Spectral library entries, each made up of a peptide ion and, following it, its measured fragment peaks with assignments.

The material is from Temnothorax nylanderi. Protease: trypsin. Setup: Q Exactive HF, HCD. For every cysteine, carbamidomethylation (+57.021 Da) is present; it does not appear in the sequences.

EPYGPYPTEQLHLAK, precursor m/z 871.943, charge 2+
{155.082, 126},
{160.043, 214},
{175.119, 59},
{176.019, 66},
{178.053, 1000},
{199.108, 100} a2,
{209.092, 66} b2-H2O,
{210.025, 423},
{212.042, 48},
{218.150, 81} y2,
{227.104, 71} b2,
{228.272, 241},
{233.130, 335},
{244.064, 72},
{260.042, 119},
{261.124, 80},
{318.146, 87} internal-PYG,
{344.162, 64},
{372.158, 111} b3-H2O,
{429.179, 396} b4-H2O,
{453.215, 64},
{468.294, 110} y4,
{518.796, 117} y9++,
{520.006, 50},
{642.294, 63},
{645.087, 62},
{661.310, 86},
{689.303, 77} b6-H2O,
{706.352, 98} internal-PTEQLH,
{707.342, 58},
{819.432, 133},
{890.479, 88},
{939.537, 84} y8,
{1018.582, 68} y9-H2O,
{1019.574, 77},
{1036.581, 850} y9,
{1199.643, 77} y10,
{1296.707, 162} y11,
{1353.720, 113} y12,
{1354.700, 125}
Posterior probability: 0.99

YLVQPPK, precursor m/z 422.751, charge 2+
{92.017, 66},
{95.050, 22},
{96.375, 22},
{101.072, 49} immonium Q,
{110.071, 68},
{120.081, 110},
{129.102, 238} y1-H2O,
{130.087, 36} y1-NH3,
{136.076, 1000} immonium Y,
{136.089, 51},
{141.102, 27},
{147.045, 26},
{147.113, 78} y1,
{160.043, 57},
{162.886, 25},
{175.119, 84},
{178.054, 94},
{185.165, 27},
{208.111, 25},
{210.026, 88},
{220.928, 26},
{226.155, 64} y2-H2O,
{228.136, 34} internal-VQ,
{228.244, 55},
{228.274, 122},
{244.165, 128} y2,
{249.160, 336} a2,
{251.102, 242},
{277.155, 73} b2,
{296.968, 25},
{302.536, 38},
{333.189, 73},
{341.218, 780} y3,
{419.224, 76},
{432.257, 97},
{451.268, 44} y4-H2O,
{452.252, 64} y4-NH3,
{469.277, 35} y4,
{530.347, 31},
{540.740, 23},
{545.339, 31},
{559.299, 79},
{560.295, 26},
{566.291, 67},
{568.346, 97} y5,
{681.434, 99} y6
Posterior probability: 0.99